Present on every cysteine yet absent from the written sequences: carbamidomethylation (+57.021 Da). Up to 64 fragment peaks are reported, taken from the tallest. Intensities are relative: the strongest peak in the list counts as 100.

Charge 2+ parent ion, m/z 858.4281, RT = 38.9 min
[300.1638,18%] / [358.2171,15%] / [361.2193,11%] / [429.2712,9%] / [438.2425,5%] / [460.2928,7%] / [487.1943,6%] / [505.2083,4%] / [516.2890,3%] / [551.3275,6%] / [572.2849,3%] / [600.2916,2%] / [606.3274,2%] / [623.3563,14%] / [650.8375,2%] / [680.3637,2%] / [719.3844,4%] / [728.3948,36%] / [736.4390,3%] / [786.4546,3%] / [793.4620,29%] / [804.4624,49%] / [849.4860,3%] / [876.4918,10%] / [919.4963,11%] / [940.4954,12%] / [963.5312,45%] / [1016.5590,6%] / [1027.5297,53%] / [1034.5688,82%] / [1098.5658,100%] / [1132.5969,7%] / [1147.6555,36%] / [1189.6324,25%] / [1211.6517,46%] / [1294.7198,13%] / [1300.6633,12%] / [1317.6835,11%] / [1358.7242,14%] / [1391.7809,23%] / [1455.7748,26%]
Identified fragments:
361.2193 y3
460.2928 y4
623.3563 y5
736.4390 y6
793.4620 y7
940.4954 y8
1027.5297 y9
1098.5658 y10
1211.6517 y11
606.3274 y11++
1358.7242 y12
1455.7748 y13
728.3948 y13++
505.2083 b4
963.5312 y9-CH4SO
1034.5688 y10-CH4SO
1147.6555 y11-CH4SO
1294.7198 y12-CH4SO
1391.7809 y13-CH4SO
719.3844 y13-H2O++
600.2916 b5-H2O
358.2171 int. PFI
Hits:
  EMPFIASM[+15.9949]GIYVVSR, 0.90
Modified residues: oxidation on M8; Chemical formula: C77H122N18O22S2; Mass error: -0.4 ppm; Matched intensity: 75%; Cleavages seen: 11 of 14; Measured neutral mass: 1714.842 Da
Probably co-isolated: DIAVQGNVDPGVLFGSK (2+), giving y8 804.4624, y9 919.4963, y12 1189.6324, y13 1317.6835

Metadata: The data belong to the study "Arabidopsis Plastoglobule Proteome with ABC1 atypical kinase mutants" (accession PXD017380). Sample: Arabidopsis thaliana. Recorded for this sample: strain: Col-0; time: 2.5 weeks growth; medium: soil, 16 hour photoperiod. The peptides result from digestion with trypsin. The mass spectrometer used for acquisition was Q Exactive.